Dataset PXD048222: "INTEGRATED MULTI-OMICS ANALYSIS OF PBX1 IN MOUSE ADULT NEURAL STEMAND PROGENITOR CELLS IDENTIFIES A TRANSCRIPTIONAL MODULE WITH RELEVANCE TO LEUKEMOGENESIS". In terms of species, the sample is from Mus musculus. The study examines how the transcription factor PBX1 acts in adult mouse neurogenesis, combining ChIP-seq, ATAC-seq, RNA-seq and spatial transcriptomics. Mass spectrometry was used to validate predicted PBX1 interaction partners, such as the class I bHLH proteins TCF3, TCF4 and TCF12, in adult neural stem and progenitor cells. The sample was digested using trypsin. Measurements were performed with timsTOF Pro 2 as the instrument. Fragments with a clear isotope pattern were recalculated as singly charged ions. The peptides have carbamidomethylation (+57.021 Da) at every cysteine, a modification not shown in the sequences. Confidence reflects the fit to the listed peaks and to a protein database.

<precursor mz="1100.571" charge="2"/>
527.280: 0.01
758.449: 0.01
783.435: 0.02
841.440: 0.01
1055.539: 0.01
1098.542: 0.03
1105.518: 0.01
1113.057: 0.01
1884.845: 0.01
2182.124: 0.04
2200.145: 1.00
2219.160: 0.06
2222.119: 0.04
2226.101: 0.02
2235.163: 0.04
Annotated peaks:
758.45 y7
527.28 b5
841.44 b8 +SQV
1055.54 b10 +DV
2200.15 prec
Assignment: NLGIESQVDVMQQATNAILR
How sure: 0.60
Competing matches: none